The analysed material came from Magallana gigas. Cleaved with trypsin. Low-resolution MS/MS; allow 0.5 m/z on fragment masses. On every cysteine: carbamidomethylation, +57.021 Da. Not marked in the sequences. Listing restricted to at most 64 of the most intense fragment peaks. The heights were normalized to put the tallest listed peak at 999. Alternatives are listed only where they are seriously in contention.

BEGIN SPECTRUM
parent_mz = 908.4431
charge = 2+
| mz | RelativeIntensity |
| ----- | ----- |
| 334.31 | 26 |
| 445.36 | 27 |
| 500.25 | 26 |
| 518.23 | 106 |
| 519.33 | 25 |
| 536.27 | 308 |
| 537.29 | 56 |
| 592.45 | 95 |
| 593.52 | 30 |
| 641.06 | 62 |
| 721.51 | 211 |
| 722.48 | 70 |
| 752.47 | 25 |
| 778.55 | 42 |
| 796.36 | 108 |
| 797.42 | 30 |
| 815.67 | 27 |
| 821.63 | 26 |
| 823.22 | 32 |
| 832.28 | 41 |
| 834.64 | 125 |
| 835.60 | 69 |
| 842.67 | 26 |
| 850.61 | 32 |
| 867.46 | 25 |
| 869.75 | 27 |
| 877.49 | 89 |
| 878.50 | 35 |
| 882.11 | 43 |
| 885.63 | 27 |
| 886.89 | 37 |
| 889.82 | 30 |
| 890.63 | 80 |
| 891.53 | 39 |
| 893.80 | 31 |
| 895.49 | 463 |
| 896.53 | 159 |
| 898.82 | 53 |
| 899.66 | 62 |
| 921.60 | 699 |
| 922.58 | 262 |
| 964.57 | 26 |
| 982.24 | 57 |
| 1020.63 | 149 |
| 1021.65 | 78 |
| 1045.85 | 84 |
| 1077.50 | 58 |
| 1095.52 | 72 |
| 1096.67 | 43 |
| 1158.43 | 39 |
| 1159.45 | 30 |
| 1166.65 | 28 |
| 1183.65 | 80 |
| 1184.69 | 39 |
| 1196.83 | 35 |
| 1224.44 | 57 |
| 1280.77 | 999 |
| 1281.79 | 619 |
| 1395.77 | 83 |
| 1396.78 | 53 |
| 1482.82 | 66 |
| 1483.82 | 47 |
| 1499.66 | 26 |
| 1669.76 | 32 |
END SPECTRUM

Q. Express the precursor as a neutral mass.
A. 1814.872 Da, where the mass equals 2 times (m/z − 1.00728).

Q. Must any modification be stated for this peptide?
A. No, none to report.

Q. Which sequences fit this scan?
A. FGESDPYVSIEFQGIK
Match confidence: 99%

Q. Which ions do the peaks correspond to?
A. y11+ 1280.77; y8+ 921.60; y11+ isotope 1281.79; b8+ 895.49; b5+ 536.27; y8+ isotope 922.58; y6+ 721.51; b8+ isotope 896.53; y9+ 1020.63; y7+ 834.64; b7+ 796.36; b5-H2O+ 518.23; y5+ 592.45; b8-H2O+ 877.49; y12+ 1395.77; y10+ 1183.65; y9+ isotope 1021.65; b10+ 1095.52; y6+ isotope 722.48; y7+ isotope 835.60; y13+ 1482.82; precursor-H2O++ 899.66; y11++ 641.06; b10-H2O+ 1077.50; b5+ isotope 537.29; y12+ isotope 1396.78; y13+ isotope 1483.82; b10+ isotope 1096.67; y10+ isotope 1184.69; b8-H2O+ isotope 878.50; b15+ 1669.76; y5+ isotope 593.52; b7+ isotope 797.42; y10-NH3+ 1166.65; y4+ 445.36; b3+ 334.31; b9-H2O+ 964.57; b13+ 1499.66; b5-H2O+ isotope 519.33; a8+ 867.46